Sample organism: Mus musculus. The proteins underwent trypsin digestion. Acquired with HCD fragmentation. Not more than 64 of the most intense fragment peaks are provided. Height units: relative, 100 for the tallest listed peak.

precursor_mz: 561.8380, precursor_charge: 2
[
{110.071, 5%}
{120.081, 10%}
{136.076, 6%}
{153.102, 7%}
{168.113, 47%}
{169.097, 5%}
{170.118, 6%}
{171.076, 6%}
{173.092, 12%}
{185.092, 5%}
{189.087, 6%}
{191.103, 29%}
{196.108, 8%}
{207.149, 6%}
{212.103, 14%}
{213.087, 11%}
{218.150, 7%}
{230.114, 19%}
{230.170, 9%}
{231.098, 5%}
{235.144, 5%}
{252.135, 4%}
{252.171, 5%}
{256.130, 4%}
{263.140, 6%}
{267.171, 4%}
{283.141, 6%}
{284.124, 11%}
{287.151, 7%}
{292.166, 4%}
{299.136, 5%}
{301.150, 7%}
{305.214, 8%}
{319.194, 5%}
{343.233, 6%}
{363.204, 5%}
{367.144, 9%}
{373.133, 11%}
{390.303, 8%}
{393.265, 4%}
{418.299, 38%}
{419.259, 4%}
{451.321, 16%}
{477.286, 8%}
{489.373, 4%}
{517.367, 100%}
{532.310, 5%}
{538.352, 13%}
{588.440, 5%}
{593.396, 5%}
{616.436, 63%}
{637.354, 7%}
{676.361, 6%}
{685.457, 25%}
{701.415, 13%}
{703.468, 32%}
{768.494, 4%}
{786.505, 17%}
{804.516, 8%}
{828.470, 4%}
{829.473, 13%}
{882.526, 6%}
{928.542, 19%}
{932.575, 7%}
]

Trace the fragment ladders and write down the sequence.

Precursor m/z 561.8380 at 2+ works out to 1121.661 Da neutral mass.

Reading from the N-terminal end, the b series starts at a proton (1.007):
b1 418.299: +417.292 = L/I with the terminal +304.21
b2 517.367: +99.068 = V
b3 616.436: +99.069 = V
b4 703.468: +87.032 = S
b5 804.516: +101.048 = T
b6 932.575: +128.059 = Q
Difference between MH+ less water and the last b ion: 172.08 = a gap that could be A + T

These singly charged ions give only part of the sequence: (tmtpro)-LVVSTQ[gap 172.08]. Read L as L or I.

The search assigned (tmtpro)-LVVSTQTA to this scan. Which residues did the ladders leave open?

TA weighs 172.085, for the gap of 172.08.
The peptide's calculated mass is 1121.662 Da.

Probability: 0.99
Labelled peaks:
171.076	int. ST-H2O
173.092	y2-H2O+
189.087	int. ST
191.103	y2+
212.103	int. TQ-H2O
230.114	int. TQ
301.150	y3-H2O+
305.214	whole tag
390.303	a1+
418.299	b1+
489.373	a2+
517.367	b2+
588.440	a3+
616.436	b3+
685.457	b4-H2O+
703.468	b4+
786.505	b5-H2O+
804.516	b5+
932.575	b6+